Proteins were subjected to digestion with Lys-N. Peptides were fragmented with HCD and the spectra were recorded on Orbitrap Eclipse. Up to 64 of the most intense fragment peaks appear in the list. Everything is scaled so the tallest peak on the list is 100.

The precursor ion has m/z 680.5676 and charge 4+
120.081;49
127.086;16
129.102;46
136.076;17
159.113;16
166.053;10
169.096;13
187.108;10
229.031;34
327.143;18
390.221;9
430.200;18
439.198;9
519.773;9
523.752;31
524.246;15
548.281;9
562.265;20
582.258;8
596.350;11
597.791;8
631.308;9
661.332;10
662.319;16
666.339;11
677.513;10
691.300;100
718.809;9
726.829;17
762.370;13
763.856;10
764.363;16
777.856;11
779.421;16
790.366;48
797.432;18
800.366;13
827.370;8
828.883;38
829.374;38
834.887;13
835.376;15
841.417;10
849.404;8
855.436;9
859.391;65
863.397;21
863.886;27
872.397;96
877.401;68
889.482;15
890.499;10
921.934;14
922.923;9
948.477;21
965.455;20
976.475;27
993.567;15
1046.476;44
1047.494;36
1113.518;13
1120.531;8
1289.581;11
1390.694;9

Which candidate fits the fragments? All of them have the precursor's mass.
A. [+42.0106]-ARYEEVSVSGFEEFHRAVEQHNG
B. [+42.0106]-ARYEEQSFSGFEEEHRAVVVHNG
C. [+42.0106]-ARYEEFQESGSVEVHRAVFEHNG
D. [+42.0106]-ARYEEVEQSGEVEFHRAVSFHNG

Candidate A.

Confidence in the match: 0.99
Matched peaks: imm. F 120.081; imm. Y 136.076; internal VS-CO 159.113; internal VS-H2O 169.096; internal VS 187.108; y3 327.143; b7-H2O++ 430.200; b7++ 439.198; b9-NH3++ 523.752; b4 562.265; y10++ 597.791; y11++ 662.319; b5 691.300; y12++ 726.829; b6 790.366; y13++ 800.366; y14++ 828.883; b7-H2O 859.391; y15-H2O++ 863.397; y15-NH3++ 863.886; y15++ 872.397; b7 877.401; y16++ 921.934; a8 948.477; y17++ 965.455; b8 976.475; b9-NH3 1046.476; y9 1047.494; b10 1120.531